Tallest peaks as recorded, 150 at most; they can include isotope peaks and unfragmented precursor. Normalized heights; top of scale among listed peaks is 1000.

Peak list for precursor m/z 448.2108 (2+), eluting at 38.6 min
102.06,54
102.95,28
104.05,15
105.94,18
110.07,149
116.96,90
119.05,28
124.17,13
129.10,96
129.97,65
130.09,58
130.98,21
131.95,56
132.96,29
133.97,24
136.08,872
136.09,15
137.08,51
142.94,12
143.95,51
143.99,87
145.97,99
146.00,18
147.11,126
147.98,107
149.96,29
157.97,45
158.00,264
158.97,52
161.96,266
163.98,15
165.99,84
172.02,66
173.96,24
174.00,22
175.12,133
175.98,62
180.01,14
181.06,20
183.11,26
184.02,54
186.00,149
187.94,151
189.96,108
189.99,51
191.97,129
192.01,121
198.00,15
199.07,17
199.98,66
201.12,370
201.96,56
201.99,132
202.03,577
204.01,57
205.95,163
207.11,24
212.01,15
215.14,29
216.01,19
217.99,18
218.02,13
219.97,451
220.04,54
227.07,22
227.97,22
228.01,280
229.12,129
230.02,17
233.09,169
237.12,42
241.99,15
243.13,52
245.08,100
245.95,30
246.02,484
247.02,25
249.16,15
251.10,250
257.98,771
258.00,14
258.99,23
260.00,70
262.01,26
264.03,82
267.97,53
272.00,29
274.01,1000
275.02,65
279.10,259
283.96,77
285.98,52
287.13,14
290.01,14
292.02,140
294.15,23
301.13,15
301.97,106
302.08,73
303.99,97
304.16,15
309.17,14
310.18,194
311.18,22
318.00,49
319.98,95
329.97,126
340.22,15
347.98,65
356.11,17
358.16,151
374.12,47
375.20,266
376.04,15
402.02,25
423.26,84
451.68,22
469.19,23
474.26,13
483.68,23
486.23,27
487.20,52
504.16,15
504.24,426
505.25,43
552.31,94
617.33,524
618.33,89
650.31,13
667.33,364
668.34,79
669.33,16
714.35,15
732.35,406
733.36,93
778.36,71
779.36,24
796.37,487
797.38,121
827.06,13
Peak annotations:
- y1, 175.12
- y2, 304.16
- y3, 375.20
- y4, 504.24
- y5, 617.33
- y5++, 309.17
- y6, 732.35
- b2, 279.10
- y2-NH3, 287.13
- y4-H2O, 486.23
- y6-H2O, 714.35
- a2, 251.10
- int(DIE), 358.16
- imm(E), 102.06
- imm(Y), 136.08
- imm(Y) iso1, 137.08
- y4 iso1, 505.25
- y5 iso1, 618.33
- y6 iso1, 733.36
Call: YDIEAER (prob. 0.98)
Mods: none
Theoretical neutral mass: 894.4083 Da
Mass error: -1.4 ppm
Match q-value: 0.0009

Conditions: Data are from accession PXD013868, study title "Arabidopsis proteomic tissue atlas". Species of origin: Arabidopsis thaliana. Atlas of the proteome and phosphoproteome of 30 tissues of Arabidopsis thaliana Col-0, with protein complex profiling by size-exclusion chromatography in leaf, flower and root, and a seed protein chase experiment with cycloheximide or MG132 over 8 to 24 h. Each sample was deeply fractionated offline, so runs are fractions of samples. Recorded for this sample: strain: Columbia-0; genotype: wild type. The protein sample was treated with trypsin for digestion. Measured on Q Exactive HF (HCD).